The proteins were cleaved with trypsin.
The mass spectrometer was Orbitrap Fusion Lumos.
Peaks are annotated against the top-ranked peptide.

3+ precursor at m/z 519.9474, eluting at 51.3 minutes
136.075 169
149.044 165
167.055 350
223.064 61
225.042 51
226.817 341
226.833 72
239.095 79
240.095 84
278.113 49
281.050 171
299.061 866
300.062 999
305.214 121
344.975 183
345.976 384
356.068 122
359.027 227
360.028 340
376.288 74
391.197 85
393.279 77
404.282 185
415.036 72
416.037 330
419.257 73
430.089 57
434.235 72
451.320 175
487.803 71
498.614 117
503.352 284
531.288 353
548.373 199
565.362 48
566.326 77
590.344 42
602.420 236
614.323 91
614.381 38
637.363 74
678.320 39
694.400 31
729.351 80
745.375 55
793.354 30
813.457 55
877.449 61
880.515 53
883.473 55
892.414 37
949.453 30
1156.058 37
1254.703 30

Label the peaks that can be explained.
y4 = 434.235 | y5 +P = 531.288 | y6 +M[Oxidation] = 678.320 | y7 +D = 793.354 | b1 +[TMTpro]-V = 404.282 | b2 +V = 503.352 | b3 +V = 602.420 | b5 +YD = 880.515 | y6-CH4SO = 614.323 | y7-CH4SO = 729.351 | y8-CH4SO = 892.414 | a1 = 376.288 | parent-CH4SO 3+ = 498.614 | imm Y = 136.075 | intact tag = 305.214

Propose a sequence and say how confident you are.
[TMTpro]-VVVYDM[Oxidation]PGTTR 99%

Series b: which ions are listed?
b1, b2, b3 and b5.

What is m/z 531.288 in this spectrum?
m/z 531.288 is labelled y5, which refers to the last 5 residues (PGTTR), charge 1+.

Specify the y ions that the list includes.
y4, y5, y6 and y7.

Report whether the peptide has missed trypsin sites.
No missed cleavages.